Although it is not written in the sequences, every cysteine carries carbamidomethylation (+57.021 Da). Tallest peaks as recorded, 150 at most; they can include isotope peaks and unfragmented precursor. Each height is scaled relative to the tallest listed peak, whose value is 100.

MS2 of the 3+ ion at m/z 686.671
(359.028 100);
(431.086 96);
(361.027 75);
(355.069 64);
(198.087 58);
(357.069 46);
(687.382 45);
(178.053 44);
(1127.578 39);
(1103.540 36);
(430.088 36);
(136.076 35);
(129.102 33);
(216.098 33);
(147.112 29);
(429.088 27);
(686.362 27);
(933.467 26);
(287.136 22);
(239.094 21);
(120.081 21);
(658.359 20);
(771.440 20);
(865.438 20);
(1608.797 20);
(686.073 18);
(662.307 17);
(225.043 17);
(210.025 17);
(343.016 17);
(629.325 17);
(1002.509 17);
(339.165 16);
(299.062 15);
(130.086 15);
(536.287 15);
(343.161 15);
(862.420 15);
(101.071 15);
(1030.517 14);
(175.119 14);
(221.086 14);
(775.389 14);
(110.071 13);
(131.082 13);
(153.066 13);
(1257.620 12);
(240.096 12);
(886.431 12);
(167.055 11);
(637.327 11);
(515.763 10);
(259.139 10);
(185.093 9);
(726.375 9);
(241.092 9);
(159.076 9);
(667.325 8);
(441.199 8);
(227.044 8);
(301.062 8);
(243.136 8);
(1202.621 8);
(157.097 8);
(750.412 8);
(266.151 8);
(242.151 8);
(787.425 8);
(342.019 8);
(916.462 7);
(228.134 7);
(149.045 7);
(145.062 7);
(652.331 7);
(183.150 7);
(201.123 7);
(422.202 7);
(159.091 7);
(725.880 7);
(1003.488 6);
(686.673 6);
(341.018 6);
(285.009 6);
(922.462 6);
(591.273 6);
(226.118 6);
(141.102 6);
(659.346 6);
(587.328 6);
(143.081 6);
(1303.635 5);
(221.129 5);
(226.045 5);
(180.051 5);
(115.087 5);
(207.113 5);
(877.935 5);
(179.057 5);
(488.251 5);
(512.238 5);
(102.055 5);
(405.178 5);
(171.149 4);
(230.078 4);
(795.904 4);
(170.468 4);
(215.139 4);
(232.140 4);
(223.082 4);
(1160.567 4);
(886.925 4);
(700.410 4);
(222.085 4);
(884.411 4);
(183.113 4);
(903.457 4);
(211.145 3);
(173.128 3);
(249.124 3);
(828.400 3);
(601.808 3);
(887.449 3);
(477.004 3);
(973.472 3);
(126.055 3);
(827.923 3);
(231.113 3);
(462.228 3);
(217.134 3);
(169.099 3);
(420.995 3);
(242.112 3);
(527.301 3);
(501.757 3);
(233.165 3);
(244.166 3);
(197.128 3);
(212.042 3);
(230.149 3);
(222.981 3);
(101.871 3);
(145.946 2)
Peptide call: GSAAYGTFTVTHDITPYTR [confident, 99%]
Mods: none; Molecular formula: C92H136N24O30; Monoisotopic mass: 2056.9854 Da; Explained intensity: 22%; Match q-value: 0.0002; Observed mass: 2056.991 Da
Fragment assignments: 110.07 = immonium H; 120.08 = immonium F; 136.08 = immonium Y; 145.06 = b2; 175.12 = y1; 198.09 = b3-H2O; 216.10 = b3; 259.14 = y2-NH3; 287.14 = b4; 422.20 = y3-NH3; 501.76 = y8^2; 536.29 = y4; 601.81 = y10^2; 637.33 = y5; 652.33 = y11^2; 686.67 = precursor^3; 725.88 = y12^2; 750.41 = y6; 795.90 = y14-H2O^2; 865.44 = y7; 877.94 = y15-NH3^2; 886.43 = y15^2; 886.93 = y15^2 isotope; 1002.51 = y8; 1103.54 = y9; 1202.62 = y10; 1608.80 = y14

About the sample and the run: The digesting enzyme was trypsin. Acquisition was done on Orbitrap Fusion. Processing: isotope clusters collapsed and converted to charge 1; other peaks left as measured.